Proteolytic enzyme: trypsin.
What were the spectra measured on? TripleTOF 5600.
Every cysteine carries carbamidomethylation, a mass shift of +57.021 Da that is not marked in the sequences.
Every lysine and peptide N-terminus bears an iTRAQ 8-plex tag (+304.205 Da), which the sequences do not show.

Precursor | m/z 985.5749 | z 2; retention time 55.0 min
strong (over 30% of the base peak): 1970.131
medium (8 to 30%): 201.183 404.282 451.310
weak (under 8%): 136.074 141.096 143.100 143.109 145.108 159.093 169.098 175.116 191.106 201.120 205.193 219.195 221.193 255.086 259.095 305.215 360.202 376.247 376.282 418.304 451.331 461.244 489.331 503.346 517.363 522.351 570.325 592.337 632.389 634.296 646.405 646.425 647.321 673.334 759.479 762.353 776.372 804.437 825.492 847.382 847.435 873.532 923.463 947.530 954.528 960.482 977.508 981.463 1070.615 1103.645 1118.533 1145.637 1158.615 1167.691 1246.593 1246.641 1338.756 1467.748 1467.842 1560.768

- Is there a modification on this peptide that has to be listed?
  No reportable modification.

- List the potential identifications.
  * VVEGDIVEALQQLPR - probable

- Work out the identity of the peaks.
  404.282 [b1], 1338.756 [y12], 804.437 [b5], 954.528 [y8], 1145.637 [b8], 503.346 [b2], 632.389 [b3], 175.116 [y1], 376.282 [a1], 825.492 [y7]

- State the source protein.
  ATP-dependent DNA helicase 2 subunit KU80 (Ahy_A02g006247, A0A445E9Q4), residues 87 to 101; the same sequence is also encoded elsewhere (other genes: 1).